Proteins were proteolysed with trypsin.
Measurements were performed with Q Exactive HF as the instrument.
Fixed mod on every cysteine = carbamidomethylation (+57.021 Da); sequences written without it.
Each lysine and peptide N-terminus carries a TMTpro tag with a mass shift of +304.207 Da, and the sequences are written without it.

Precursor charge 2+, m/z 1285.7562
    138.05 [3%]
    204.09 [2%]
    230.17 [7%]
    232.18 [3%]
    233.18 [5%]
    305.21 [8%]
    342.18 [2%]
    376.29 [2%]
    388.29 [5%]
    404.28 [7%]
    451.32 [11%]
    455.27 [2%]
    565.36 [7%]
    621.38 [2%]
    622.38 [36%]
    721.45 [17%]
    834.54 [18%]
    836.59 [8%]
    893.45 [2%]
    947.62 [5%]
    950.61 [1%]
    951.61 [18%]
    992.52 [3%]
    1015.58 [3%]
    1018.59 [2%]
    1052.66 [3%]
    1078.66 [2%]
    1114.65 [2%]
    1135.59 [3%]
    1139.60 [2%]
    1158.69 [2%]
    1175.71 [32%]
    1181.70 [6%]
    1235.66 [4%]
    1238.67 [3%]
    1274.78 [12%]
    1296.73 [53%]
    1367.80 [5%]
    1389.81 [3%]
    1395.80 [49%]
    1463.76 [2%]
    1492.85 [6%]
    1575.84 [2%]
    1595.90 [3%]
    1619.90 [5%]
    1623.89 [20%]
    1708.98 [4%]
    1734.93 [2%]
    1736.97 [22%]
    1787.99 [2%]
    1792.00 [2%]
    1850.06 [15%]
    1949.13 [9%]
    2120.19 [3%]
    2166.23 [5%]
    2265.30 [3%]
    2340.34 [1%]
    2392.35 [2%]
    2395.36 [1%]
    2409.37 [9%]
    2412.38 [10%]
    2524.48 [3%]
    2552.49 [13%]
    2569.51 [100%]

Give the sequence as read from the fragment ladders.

In neutral form, the 2+ precursor at m/z 1285.7562 has a mass of 2569.498 Da.

The y series goes from the C-terminus, and its starting value is water plus a proton (19.018):
y1 451.32: +432.30 = K(+304.21)
y2 565.36: +114.04 = N
y3 622.38: +57.02 = G
y4 721.45: +99.07 = V
y5 834.54: +113.09 = L/I
y6 947.62: +113.08 = L/I
y7 1078.66: +131.04 = M
y8 1175.71: +97.05 = P
y9 1274.78: +99.07 = V
y10 1389.81: +115.03 = D
y12 1619.90: +230.09 = a gap that may be E + T, or M + V (this step gives no order)
y13 1734.93: +115.03 = D
End of the y ladder to MH+: 835.58 = a gap that may be K(+304.21) + V, after taking off the terminal +304.21 (this step gives no order)

Stepping through the b ions from the N-terminus, beginning from a proton (1.007):
b1 404.28: +403.27 = V with the terminal +304.21
b2 836.59: +432.31 = K(+304.21)
b3 951.61: +115.02 = D
b4 1052.66: +101.05 = T
b5 1181.70: +129.04 = E
b6 1296.73: +115.03 = D
b7 1395.80: +99.07 = V
b8 1492.85: +97.05 = P
b9 1623.89: +131.04 = M
b10 1736.97: +113.08 = L/I
b11 1850.06: +113.09 = L/I
b12 1949.13: +99.07 = V
b14 2120.19: +171.06 = a gap that may be G + N (this step gives no order)
Mass difference, last b ion to MH+ minus H2O: 432.30 = K(+304.21)

The spectrum matches VKDTEDVPMILVGNK, whose calculated mass is 2569.497 Da. The steps do not tell L from I, so the letters chosen there are not shown by the ladders.

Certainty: very strong, 99%
Peak labels:
  1296.73 b6
  1395.80 b7
  622.38 y3
  1175.71 y8
  1736.97 b10
  1623.89 b9
  834.54 y5
  951.61 b3
  721.45 y4
  1850.06 b11
  1274.78 y9
  451.32 y1
  1949.13 b12
  305.21 whole tag
  836.59 b2
  565.36 y2
  404.28 b1
  1181.70 b5
  1492.85 b8
  947.62 y6
  1619.90 y12
  1367.80 a7
  1708.98 a10
  1052.66 b4
  1389.81 y10
  2120.19 b14
  1595.90 a9
  342.18 PMI internal
  376.29 a1
  1158.69 y8-NH3
  1078.66 y7
  455.27 PMIL internal
  1734.93 y13